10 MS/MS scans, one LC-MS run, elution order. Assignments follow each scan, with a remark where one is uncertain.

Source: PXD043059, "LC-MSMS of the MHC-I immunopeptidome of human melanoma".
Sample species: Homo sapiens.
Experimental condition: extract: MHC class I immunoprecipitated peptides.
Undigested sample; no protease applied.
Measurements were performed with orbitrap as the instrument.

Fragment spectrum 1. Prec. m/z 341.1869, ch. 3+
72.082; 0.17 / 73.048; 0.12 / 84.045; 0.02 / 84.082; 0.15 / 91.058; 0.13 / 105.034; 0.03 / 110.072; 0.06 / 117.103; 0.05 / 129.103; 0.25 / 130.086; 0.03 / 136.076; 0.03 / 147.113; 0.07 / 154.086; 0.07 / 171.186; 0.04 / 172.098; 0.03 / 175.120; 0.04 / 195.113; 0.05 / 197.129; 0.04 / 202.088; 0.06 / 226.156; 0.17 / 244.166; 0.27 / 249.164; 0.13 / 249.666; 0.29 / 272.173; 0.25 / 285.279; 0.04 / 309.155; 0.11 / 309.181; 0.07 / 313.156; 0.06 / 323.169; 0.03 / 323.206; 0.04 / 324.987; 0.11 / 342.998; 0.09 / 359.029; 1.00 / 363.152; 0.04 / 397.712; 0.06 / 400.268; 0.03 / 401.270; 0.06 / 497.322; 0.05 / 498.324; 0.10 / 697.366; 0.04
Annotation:
| m/z | ion |
|---|---|
| 129.103 | y_1-H2O |
| 72.082 | immonium V |
| 84.082 | immonium K-NH3 |
| 147.113 | y_1 |
| 397.712 | y_8++ |
| 110.072 | immonium H |
| 697.366 | y_7 |
| 130.086 | y_1-NH3 |
| 84.045 | immonium E-H2O |
Leading candidate: VQPGVHEAGK
P(correct): 90%
Precursor mass error: +3.5 ppm

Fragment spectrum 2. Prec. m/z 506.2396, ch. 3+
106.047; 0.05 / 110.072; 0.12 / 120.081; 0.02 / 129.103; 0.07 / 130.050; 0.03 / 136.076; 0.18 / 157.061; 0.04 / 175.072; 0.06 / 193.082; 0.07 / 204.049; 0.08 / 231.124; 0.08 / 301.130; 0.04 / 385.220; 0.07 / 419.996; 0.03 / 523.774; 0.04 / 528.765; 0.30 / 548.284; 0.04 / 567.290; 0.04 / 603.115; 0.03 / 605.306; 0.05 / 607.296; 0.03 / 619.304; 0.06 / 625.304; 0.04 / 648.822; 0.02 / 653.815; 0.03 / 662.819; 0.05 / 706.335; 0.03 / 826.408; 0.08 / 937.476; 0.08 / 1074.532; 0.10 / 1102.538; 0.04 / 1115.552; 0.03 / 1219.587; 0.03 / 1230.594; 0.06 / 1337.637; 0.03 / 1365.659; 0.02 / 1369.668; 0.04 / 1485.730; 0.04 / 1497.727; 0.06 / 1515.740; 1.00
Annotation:
| m/z | ion |
|---|---|
| 528.765 | b_9-H2O++ |
| 136.076 | immonium Y |
| 110.072 | immonium H |
| 1074.532 | b_9 |
| 937.476 | b_8 |
| 385.220 | b_3 |
| 193.082 | y_2 |
| 175.072 | y_2-H2O |
| 619.304 | b_10++ |
| 662.819 | b_11++ |
| 548.284 | b_4 |
| 1219.587 | b_10-H2O |
| 653.815 | b_11-H2O++ |
| 130.050 | b_1 |
| 706.335 | b_12++ |
Leading candidate: [Acetyl]-SVRYSSSKHYSSS
P(correct): 99%
Precursor mass error: +1.0 ppm

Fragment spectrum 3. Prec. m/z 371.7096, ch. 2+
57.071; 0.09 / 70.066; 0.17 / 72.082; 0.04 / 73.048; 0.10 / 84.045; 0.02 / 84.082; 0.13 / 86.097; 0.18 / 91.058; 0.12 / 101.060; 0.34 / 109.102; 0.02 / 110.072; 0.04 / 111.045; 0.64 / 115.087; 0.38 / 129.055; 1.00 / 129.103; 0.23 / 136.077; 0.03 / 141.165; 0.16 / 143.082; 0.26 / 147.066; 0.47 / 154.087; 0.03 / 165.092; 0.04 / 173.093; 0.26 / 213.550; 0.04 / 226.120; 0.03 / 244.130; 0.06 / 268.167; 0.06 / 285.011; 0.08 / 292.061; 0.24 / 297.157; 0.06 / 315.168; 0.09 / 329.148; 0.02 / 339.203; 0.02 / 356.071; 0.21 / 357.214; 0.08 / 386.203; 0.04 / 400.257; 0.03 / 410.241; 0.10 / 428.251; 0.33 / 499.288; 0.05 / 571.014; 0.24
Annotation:
| m/z | ion |
|---|---|
| 428.251 | y_5 |
| 173.093 | y_2 |
| 86.097 | immonium L/I |
| 70.066 | immonium P |
| 315.168 | b_4 |
| 357.214 | y_4 |
| 297.157 | b_4-H2O |
| 244.130 | y_3 |
| 499.288 | b_6 |
| 72.082 | immonium V |
| 386.203 | b_5 |
| 226.120 | y_3-H2O |
| 339.203 | y_4-H2O |
Leading candidate: AVGSALAPG
P(correct): 55%
Could also be: ATAAALAPG [35%]
More than one sequence is compatible with the scan.

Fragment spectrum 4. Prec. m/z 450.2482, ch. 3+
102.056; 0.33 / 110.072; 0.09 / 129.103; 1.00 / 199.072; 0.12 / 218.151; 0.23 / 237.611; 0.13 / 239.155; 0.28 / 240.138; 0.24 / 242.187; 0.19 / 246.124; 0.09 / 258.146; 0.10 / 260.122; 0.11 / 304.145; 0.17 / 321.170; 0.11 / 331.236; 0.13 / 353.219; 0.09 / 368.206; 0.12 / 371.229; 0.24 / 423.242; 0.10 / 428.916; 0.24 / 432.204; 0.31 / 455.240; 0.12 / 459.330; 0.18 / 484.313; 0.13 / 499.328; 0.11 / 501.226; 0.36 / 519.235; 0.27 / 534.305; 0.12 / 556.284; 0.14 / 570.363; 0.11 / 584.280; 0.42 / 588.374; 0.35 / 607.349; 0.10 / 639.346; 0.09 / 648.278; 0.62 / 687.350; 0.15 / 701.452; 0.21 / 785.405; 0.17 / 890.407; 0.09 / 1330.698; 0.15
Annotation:
| m/z | ion |
|---|---|
| 648.278 | b_5 |
| 584.280 | b_5-CH4SO |
| 501.226 | b_4-H2O |
| 588.374 | y_5 |
| 102.056 | immonium E |
| 432.204 | b_3 |
| 519.235 | b_4 |
| 428.916 | p-CH4SO+++ |
| 371.229 | internal IEK |
| 218.151 | y_2 |
| 701.452 | y_6 |
| 459.330 | y_4 |
| 304.145 | b_2 |
| 331.236 | y_3 |
| 484.313 | internal IEKL |
| 455.240 | b_4-CH4SO |
| 368.206 | b_3-CH4SO |
| 260.122 | b_4++ |
| 570.363 | y_5-H2O |
| 499.328 | internal EKLK |
| 890.407 | b_7 |
| 353.219 | internal IEK-H2O |
Leading candidate: RM[Oxidation]QSEIEKLKA
P(correct): 99%
Precursor mass error: +3.5 ppm

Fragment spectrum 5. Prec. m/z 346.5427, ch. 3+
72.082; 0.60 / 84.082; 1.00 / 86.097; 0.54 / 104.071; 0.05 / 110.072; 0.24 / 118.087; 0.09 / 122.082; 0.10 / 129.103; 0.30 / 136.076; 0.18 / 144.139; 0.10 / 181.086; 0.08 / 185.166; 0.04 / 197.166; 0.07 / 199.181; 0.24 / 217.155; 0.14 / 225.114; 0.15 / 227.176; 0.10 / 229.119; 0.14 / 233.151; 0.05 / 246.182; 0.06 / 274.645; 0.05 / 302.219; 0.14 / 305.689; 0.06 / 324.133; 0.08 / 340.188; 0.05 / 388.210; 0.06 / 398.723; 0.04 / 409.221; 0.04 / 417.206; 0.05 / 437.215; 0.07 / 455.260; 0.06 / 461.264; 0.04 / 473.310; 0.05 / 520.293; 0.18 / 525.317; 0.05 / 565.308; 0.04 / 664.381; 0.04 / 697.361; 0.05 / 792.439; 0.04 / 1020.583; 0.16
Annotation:
| m/z | ion |
|---|---|
| 84.082 | immonium K-NH3 |
| 72.082 | immonium V |
| 86.097 | immonium L/I |
| 110.072 | immonium H |
| 118.087 | y_1 |
| 324.133 | internal DAH |
| 437.215 | internal IDAH |
| 246.182 | y_2 |
| 455.260 | y_8++ |
| 305.689 | y_5++ |
| 388.210 | b_7-NH3++ |
| 274.645 | b_5-NH3++ |
| 473.310 | y_4 |
| 340.188 | b_3-NH3 |
| 398.723 | y_7++ |
| 664.381 | y_6-NH3 |
| 792.439 | b_7 |
| 565.308 | b_5 |
Leading candidate: KIDAHLNKV
P(correct): 99%
Precursor mass error: +3.2 ppm

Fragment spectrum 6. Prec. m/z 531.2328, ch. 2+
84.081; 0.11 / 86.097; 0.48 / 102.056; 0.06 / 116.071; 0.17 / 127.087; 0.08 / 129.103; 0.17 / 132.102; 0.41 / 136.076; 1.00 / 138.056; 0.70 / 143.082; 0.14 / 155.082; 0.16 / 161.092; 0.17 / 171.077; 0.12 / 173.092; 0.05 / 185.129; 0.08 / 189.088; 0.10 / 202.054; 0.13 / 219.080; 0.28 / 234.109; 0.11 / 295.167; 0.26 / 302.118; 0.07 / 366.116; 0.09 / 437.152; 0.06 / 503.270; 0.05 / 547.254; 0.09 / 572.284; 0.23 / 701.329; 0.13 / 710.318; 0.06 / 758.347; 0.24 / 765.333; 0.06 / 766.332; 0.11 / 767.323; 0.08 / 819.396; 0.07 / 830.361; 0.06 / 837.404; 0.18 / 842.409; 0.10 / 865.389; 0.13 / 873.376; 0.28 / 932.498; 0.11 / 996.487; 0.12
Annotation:
| m/z | ion |
|---|---|
| 136.076 | immonium Y |
| 873.376 | y_7 |
| 758.347 | y_6 |
| 572.284 | y_4 |
| 161.092 | a_2 |
| 701.329 | y_5 |
| 171.077 | b_2-H2O |
| 189.088 | b_2 |
| 102.056 | immonium E |
Leading candidate: STDGESRFY
P(correct): 99%
Precursor mass error: +4.6 ppm

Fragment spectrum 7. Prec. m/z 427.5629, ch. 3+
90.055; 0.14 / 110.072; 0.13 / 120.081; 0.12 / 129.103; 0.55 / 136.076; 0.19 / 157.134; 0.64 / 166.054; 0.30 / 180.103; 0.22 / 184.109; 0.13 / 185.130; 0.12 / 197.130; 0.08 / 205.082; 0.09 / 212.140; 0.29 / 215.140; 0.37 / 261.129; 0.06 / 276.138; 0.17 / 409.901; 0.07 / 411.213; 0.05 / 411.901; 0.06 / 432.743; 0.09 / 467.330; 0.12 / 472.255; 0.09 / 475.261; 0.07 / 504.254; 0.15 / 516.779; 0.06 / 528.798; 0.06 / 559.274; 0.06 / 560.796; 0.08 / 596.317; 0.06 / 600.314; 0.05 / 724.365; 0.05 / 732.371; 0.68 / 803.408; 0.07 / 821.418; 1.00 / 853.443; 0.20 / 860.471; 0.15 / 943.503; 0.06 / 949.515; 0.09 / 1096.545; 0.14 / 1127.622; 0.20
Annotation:
| m/z | ion |
|---|---|
| 821.418 | y_7 |
| 732.371 | internal PSRLYD |
| 157.134 | a_2 |
| 1127.622 | b_10-CH4SO |
| 136.076 | immonium Y |
| 90.055 | y_1 |
| 1096.545 | y_9 |
| 185.130 | b_2 |
| 205.082 | y_2 |
| 949.515 | y_8 |
| 803.408 | y_7-H2O |
| 475.261 | y_8++ |
| 596.317 | b_10++ |
| 724.365 | y_6 |
| 411.213 | y_7++ |
Leading candidate: ALM[Oxidation]KPSRLYDA
P(correct): 99%
Precursor mass error: +5.8 ppm

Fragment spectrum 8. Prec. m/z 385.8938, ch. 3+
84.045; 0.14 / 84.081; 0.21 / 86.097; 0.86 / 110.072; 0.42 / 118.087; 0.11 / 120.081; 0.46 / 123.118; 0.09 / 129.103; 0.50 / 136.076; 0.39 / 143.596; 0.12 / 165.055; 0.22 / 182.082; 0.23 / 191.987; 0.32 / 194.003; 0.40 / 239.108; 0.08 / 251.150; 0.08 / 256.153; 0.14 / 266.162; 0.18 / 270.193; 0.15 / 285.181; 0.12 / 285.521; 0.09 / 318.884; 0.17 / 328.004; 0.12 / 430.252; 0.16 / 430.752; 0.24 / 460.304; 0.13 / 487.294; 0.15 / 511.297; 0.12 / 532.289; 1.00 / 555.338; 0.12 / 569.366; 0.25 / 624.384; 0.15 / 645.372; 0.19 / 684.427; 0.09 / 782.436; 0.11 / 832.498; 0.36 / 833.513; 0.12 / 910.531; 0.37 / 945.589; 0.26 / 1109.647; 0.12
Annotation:
| m/z | ion |
|---|---|
| 532.289 | b_4 |
| 86.097 | immonium L/I |
| 120.081 | immonium F |
| 110.072 | immonium H |
| 910.531 | b_7 |
| 84.081 | immonium K-NH3 |
| 645.372 | b_5 |
| 266.162 | internal HK |
| 270.193 | b_2 |
| 624.384 | y_5 |
| 84.045 | immonium Q-NH3 |
| 256.153 | y_4++ |
| 511.297 | y_4 |
| 118.087 | y_1 |
| 782.436 | b_6 |
| 251.150 | internal IH |
Leading candidate: RLFDIHKQV
P(correct): 99%
Precursor mass error: +3.1 ppm

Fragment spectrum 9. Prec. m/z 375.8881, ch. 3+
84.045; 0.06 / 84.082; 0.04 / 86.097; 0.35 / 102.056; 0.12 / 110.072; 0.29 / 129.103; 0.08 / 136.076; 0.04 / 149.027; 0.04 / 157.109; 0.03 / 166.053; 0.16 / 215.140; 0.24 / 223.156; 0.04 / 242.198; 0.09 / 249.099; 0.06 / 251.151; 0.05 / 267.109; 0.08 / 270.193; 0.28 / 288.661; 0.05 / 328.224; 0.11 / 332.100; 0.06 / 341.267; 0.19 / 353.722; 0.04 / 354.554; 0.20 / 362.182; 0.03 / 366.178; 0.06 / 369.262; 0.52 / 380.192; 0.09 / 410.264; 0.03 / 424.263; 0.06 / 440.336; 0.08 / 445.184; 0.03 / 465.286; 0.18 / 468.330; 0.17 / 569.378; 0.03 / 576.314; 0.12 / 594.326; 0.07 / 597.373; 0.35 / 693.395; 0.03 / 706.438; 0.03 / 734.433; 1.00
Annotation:
| m/z | ion |
|---|---|
| 734.433 | b_6 |
| 369.262 | b_3 |
| 86.097 | immonium L/I |
| 597.373 | b_5 |
| 110.072 | immonium H |
| 270.193 | b_2 |
| 215.140 | y_2-CH4SO |
| 354.554 | p-CH4SO+++ |
| 341.267 | a_3 |
| 465.286 | y_4-CH4SO |
| 468.330 | b_4 |
| 166.053 | y_1 |
| 102.056 | immonium E |
| 328.224 | y_3-CH4SO |
| 242.198 | a_2 |
| 380.192 | internal EHI |
| 440.336 | a_4 |
| 267.109 | internal EH |
| 594.326 | y_5-CH4SO |
| 84.045 | immonium E-H2O |
| 366.178 | internal VEH |
| 249.099 | internal EH-H2O |
| 424.263 | b_7++ |
| 251.151 | internal HI |
| 223.156 | internal HI-CO |
| 693.395 | y_6-CH4SO |
| 706.438 | a_6 |
| 569.378 | a_5 |
| 362.182 | internal EHI-H2O |
Leading candidate: RIVVEHIIM[Oxidation]
P(correct): 99%
Precursor mass error: +4.3 ppm

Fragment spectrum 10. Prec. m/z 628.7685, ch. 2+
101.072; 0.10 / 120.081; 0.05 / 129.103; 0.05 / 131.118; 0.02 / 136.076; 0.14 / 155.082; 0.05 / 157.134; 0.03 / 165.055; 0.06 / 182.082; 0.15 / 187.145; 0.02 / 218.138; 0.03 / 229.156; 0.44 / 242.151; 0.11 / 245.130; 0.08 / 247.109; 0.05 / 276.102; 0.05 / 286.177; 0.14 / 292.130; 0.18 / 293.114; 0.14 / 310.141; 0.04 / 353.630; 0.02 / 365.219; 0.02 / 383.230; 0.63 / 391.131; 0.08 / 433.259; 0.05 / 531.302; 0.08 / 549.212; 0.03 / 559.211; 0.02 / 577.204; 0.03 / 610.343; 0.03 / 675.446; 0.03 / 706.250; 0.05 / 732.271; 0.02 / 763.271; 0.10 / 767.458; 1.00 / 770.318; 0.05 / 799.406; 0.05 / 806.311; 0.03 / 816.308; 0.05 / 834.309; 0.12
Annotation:
| m/z | ion |
|---|---|
| 292.130 | y_2-H2O |
| 182.082 | y_1 |
| 136.076 | immonium Y |
| 293.114 | y_2-NH3 |
| 834.309 | b_7 |
| 242.151 | internal GAL |
| 101.072 | immonium Q |
| 763.271 | b_6 |
| 391.131 | b_3 |
| 816.308 | b_7-H2O |
| 276.102 | b_2 |
| 706.250 | b_5 |
| 310.141 | y_2 |
| 577.204 | b_4 |
| 806.311 | a_7 |
| 549.212 | a_4 |
Leading candidate: M[Oxidation]QDWEGALQY
P(correct): 99%
Precursor mass error: +3.6 ppm